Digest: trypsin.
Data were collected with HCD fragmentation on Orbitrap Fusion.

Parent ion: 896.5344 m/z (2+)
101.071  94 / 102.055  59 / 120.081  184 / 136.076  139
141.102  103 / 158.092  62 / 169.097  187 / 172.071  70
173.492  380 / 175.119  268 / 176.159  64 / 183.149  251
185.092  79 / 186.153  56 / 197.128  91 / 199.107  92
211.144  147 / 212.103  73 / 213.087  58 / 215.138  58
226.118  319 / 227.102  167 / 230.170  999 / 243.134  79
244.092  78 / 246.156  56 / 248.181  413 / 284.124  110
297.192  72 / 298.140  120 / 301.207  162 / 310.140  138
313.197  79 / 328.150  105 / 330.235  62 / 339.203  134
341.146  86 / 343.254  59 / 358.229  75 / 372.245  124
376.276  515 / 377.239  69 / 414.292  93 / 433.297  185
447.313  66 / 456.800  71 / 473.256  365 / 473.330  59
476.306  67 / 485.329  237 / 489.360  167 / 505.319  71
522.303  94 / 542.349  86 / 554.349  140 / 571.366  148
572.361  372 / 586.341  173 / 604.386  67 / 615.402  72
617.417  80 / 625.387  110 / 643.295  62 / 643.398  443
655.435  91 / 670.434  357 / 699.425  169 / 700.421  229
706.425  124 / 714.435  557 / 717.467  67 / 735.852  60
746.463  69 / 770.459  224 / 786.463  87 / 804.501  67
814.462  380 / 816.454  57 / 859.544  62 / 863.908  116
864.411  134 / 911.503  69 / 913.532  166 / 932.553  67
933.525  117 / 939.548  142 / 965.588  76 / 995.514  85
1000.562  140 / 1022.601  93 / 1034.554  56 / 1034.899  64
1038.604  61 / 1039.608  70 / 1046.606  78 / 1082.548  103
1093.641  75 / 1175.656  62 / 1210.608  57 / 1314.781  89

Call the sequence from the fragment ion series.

A precursor at m/z 896.5344 with charge 2+ means a neutral mass of 1791.054 Da.

The y series goes from the C-terminus, and its starting value is water plus a proton (19.018):
y1 376.276: +357.258 = K(+229.16)
y2 489.360: +113.084 = L/I
y3 617.417: +128.057 = Q
y4 746.463: +129.046 = E
y5 859.544: +113.081 = L/I
y6 1022.601: +163.057 = Y
y7 1093.641: +71.040 = A
Last y ion to MH+: 698.42 = a gap (residues unknown)

b ladder, read from the N-terminal end, beginning with a proton (1.007):
b1 358.229: +357.222 = Q with the terminal +229.16
b2 473.256: +115.027 = D
b3 586.341: +113.085 = L/I
b4 699.425: +113.084 = L/I
b5 770.459: +71.034 = A
b6 933.525: +163.066 = Y
b7 1046.606: +113.081 = L/I
b8 1175.656: +129.050 = E
Last b -> MH+ - H2O (whole peptide): 598.39 = a gap (residues unknown)

Sequence matched: (+229.16)-QDLLAYLEQIK(+229.16) (theoretical mass 1791.055 Da). The mass differences alone cannot distinguish L from I.

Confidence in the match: 0.99
Fragment annotation: 101.071 = Imm-Q; 102.055 = Imm-E; 136.076 = Imm-Y; 230.170 = cleaved tag; 330.235 = a1; 358.229 = b1; 376.276 = y1; 473.256 = b2; 489.360 = y2; 586.341 = b3; 617.417 = y3; 699.425 = b4; 746.463 = y4; 770.459 = b5; 859.544 = y5; 933.525 = b6; 1022.601 = y6; 1046.606 = b7; 1093.641 = y7; 1175.656 = b8